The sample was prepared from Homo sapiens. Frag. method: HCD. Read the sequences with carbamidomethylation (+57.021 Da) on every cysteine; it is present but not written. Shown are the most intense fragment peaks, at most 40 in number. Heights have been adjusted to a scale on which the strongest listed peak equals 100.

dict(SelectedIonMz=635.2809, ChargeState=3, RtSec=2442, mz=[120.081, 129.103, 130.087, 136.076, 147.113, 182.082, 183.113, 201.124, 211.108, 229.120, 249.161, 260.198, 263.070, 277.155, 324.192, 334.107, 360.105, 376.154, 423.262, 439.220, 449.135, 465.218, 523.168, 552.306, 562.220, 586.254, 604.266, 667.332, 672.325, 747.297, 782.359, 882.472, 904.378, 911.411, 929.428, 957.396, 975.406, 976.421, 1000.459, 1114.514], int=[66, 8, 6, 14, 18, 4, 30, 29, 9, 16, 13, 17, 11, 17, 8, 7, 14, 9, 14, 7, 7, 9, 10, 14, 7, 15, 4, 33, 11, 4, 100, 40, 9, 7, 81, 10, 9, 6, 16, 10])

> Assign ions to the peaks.
147.113,y1 +K
260.198,y2 +L
423.262,y3 +Y
552.306,y4 +E
667.332,y5 +D
782.359,y6 +D
929.428,y7 +F
465.218,y7(2+)
1000.459,y8 +A
1114.514,y9 +N
229.120,b2 +EV
604.266,b5 +LDM(+15.99)
904.378,b8 +ADN
975.406,b9 +A
129.103,y1-H2O
130.087,y1-NH3
911.411,y7-H2O
211.108,b2-H2O
324.192,b3-H2O
439.220,b4-H2O
586.254,b5-H2O
957.396,b9-H2O
201.124,a2
249.161,internal YL-CO
263.070,internal DM(+15.99)
277.155,internal YL
334.107,internal DM(+15.99)A
360.105,internal DDE
376.154,internal LDM(+15.99)
449.135,internal DM(+15.99)AD
523.168,internal DDEY
120.081,imm. F
136.076,imm. Y

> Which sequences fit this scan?
EVLDM(+15.99)ADNAFDDEYLK (very high, 99%)

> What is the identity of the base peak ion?
The annotation at m/z 782.359 is y6, which stands for the last 6 residues (DDEYLK), charge 1+.